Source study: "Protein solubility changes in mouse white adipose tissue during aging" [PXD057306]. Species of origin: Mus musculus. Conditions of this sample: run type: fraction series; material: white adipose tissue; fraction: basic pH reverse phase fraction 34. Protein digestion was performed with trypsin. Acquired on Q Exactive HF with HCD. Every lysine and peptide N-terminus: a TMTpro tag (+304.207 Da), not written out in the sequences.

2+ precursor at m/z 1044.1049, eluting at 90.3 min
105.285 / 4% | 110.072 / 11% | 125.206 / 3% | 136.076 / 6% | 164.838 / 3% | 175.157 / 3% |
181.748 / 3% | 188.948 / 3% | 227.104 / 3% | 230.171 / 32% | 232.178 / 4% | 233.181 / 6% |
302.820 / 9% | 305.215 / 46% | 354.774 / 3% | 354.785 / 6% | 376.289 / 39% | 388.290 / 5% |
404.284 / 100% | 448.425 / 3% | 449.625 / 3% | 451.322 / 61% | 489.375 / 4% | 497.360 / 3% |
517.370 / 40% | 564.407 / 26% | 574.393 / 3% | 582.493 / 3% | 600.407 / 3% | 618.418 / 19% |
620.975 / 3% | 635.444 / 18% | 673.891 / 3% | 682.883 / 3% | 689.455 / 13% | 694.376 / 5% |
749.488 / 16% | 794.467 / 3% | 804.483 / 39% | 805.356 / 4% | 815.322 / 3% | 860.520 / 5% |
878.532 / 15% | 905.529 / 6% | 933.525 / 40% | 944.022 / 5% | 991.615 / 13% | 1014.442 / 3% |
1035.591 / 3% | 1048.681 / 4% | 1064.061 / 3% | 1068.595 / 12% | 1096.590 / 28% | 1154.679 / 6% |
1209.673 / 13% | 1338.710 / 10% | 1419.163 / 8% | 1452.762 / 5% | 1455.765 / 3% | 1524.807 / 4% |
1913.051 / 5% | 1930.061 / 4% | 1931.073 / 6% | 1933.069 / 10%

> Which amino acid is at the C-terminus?
The residue is lysine (K).

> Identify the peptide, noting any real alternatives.
#1 VITADEYLENALK	high

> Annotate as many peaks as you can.
136.076 = immonium Y, 305.215 = whole tag, 376.289 = a1+, 404.284 = b1+, 451.322 = y1+, 489.375 = a2+, 517.370 = b2+, 564.407 = y2+, 600.407 = b3-H2O+, 618.418 = b3+, 635.444 = y3+, 689.455 = b4+, 749.488 = y4+, 804.483 = b5+, 860.520 = y5-H2O+, 878.532 = y5+, 905.529 = a6+, 933.525 = b6+, 991.615 = y6+, 1035.591 = parent-NH3++, 1068.595 = a7+, 1096.590 = b7+, 1154.679 = y7+, 1209.673 = b8+, 1338.710 = b9+, 1452.762 = b10+

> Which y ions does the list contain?
y1, y2, y3, y4, y5, y6 and y7.

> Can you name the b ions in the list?
b1, b2, b3, b4, b5, b6, b7, b8, b9 and b10.